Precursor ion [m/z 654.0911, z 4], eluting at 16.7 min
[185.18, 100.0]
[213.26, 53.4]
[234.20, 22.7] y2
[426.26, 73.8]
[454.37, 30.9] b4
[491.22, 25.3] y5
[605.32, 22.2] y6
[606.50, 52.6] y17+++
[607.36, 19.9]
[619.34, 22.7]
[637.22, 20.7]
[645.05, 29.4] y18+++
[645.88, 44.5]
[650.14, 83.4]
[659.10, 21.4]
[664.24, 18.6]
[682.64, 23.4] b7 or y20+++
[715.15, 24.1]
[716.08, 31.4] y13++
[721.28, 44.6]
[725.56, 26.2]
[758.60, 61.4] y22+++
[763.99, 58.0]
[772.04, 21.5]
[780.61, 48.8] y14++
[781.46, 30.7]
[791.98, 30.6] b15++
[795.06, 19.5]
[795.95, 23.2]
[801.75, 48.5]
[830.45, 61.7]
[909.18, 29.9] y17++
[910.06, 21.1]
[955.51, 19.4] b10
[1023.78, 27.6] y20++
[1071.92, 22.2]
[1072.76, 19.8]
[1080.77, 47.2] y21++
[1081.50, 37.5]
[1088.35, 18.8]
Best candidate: KLVINGGN[Deamidated]GTVEDRKPSELNGEASK, 50%; alternatively KLVINGGNGTVEDRKPSELN[Deamidated]GEASK, 25%; alternatively KLVIN[Deamidated]GGNGTVEDRKPSELNGEASK, 15%; alternatively another sequence or form, 10%
Protein: CD44 antigen (Cd44, P15379); Precursor neutral mass: 2612.335 Da

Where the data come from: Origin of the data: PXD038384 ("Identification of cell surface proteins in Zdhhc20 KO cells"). The sample material stems from Mus musculus. The sample: material: pancreatic cancer cells; genotype: wild type (parental); extract: cell surface biotinylation enrichment. Digestion was done with trypsin. Mass spectrometer: Orbitrap Fusion Lumos. Fragmentation method: HCD. Fragment tolerance: 0.5 m/z.